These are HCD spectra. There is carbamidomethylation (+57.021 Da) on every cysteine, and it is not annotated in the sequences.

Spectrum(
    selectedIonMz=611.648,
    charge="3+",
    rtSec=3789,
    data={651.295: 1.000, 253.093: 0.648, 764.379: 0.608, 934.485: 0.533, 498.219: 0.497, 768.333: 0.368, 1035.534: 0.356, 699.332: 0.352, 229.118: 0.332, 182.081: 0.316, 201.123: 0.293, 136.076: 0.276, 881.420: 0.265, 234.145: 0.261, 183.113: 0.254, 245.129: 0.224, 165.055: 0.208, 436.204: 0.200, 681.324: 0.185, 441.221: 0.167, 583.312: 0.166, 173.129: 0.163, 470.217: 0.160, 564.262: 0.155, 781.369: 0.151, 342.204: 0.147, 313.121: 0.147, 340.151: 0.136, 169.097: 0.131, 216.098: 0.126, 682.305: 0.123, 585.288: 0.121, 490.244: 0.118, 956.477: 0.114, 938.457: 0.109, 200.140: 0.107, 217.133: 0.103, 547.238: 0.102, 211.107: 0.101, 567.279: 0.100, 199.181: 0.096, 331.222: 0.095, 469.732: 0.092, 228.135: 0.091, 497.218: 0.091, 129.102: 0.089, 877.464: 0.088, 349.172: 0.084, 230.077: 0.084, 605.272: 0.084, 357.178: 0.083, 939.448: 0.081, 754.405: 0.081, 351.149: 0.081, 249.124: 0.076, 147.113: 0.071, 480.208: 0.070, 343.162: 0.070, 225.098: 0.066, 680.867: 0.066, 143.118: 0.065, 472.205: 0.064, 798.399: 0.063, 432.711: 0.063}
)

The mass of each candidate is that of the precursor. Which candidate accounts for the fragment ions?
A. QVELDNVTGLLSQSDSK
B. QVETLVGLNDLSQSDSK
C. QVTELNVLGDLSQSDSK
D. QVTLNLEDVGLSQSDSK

Option A. Looking at matched b and y ions, we get 16 for A, 10 for B, 8 for C and 8 for D.

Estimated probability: 99%
Peaks accounted for: y1 147.11; y2 234.15; y3 349.17; y4 436.20; y5 564.26; y6 651.30; y7 764.38; y8 877.46; y9 934.49; y10 1035.53; b2 228.14; b3 357.18; b5 585.29; b6 699.33; b7 798.40; b9 956.48; y1-H2O 129.10; y5-NH3 547.24; b2-NH3 211.11; b3-NH3 340.15; b5-H2O 567.28; b6-H2O 681.32; b6-NH3 682.31; b7-NH3 781.37; b9-H2O 938.46; b9-NH3 939.45; a2 200.14; int(VT-CO) 173.13; int(VT-H2O) 183.11; int(VT) 201.12; int(SQ) 216.10; int(VE) 229.12; int(DN) 230.08; int(VEL) 342.20; int(LDN) 343.16; int(ELDN) 472.21